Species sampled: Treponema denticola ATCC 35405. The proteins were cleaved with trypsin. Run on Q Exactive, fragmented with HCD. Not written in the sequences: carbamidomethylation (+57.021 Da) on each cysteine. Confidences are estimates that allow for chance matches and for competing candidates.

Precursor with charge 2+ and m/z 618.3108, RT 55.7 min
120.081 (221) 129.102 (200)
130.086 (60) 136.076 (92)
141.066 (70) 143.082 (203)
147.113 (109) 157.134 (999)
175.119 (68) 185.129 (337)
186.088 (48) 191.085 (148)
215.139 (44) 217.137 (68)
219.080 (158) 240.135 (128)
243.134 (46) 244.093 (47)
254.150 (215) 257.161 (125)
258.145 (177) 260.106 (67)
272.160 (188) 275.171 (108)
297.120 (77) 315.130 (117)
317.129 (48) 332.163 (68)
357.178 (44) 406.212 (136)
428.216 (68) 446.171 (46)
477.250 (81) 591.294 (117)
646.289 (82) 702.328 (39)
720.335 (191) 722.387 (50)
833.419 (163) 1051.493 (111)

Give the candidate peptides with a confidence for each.
  AISMIENAMQK: very high, 99%

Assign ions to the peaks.
129.10	y1-H2O+
130.09	y1-NH3+
147.11	y1+
157.13	a2+
185.13	b2+
186.09	internal-NA
191.09	internal-SM-CO
215.14	internal-IE-CO
219.08	internal-SM
243.13	internal-IE
244.09	internal-EN
254.15	b3-H2O+
257.16	y2-H2O+
258.15	y2-NH3+
260.11	internal-MQ
272.16	b3+
275.17	y2+
297.12	internal-ENA-H2O
315.13	internal-ENA
317.13	internal-NAM
332.16	internal-ISM
357.18	internal-IEN
406.21	y3+
428.22	internal-IENA
446.17	internal-ENAM
477.25	y4+
591.29	y5+
702.33	y6-H2O+
720.34	y6+
833.42	y7+
1051.49	y9+